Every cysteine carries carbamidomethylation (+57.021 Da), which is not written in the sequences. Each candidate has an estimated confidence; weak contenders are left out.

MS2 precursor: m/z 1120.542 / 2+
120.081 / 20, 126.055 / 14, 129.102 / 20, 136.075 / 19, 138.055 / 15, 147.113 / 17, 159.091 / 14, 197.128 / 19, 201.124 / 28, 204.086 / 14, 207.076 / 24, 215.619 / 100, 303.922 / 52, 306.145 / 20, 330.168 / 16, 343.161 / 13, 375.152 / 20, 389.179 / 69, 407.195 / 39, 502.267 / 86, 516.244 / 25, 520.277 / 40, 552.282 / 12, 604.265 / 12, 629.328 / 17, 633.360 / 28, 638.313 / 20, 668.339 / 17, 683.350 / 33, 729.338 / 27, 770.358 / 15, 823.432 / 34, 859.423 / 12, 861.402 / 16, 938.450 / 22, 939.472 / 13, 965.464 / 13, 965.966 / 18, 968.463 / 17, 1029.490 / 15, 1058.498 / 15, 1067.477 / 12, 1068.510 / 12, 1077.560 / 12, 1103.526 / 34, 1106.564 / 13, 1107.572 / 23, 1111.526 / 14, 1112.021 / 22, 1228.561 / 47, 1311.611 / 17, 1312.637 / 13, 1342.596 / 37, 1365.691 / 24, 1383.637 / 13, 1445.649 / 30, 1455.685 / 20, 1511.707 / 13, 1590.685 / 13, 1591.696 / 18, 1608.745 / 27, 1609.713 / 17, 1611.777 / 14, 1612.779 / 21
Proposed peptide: [+43.0058]-YVTLIYTNYENGKNDYVK (0.40)
Measured neutral mass: 2239.069 Da
Labelled peaks: b_4-H2O at 502.267, b_3-H2O at 389.179, b_4 at 520.277, b_3 at 407.195, y_7 at 823.432, b_5 at 633.360, b_1 at 207.076, b_2 at 306.145, y_1-H2O at 129.102, y_5 at 638.313, immonium Y at 136.075, y_1 at 147.113

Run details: Species of origin: Mus musculus. Protease for the digest: trypsin. Instrument: Q Exactive HF-X, HCD.